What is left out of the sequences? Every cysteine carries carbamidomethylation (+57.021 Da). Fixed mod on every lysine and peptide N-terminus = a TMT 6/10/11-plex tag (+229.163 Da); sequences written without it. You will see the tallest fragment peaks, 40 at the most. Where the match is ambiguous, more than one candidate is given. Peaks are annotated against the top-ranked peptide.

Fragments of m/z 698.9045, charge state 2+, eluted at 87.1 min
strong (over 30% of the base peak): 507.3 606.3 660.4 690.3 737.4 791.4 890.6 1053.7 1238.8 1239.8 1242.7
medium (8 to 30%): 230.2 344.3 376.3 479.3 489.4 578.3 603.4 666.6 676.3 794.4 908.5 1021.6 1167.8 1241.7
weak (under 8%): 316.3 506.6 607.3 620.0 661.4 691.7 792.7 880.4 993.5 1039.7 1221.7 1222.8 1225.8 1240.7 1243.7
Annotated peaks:
ion	m/z
a1	316.3
b1	344.3
y1	376.3
a2	479.3
y2	489.4
b2	507.3
a3	578.3
y3	603.4
b3	606.3
b3 13C	607.3
y4	660.4
y4 13C	661.4
precursor-18(2+)	690.3
b4	737.4
y5	791.4
b5	794.4
a6	880.4
y6	890.6
b6	908.5
a7	993.5
b7	1021.6
y7	1053.7
Candidate sequences: {"NYVMGNLK": "confident, 99%"}
Error: -0.4 ppm
Share of listed intensity explained: 73%
Backbone bonds with an ion: 7 of 7
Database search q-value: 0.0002
Protein: Uncharacterized protein (PAPYR_10844, A0ABQ8U513)
Residues: 328-335
Taxon: Paratrimastix pyriformis
Residues the ladder does not order: none

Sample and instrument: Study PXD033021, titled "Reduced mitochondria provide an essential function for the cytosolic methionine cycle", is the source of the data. Species sampled: Paratrimastix pyriformis. Recorded for this sample: material: cells; tmt channels: differential centrifugation subcellular fractions (LOPIT). Enzymatic digestion was performed using trypsin. Precursors were fragmented using CID; instrument: Orbitrap Fusion. Fragment tolerance: 0.5 m/z.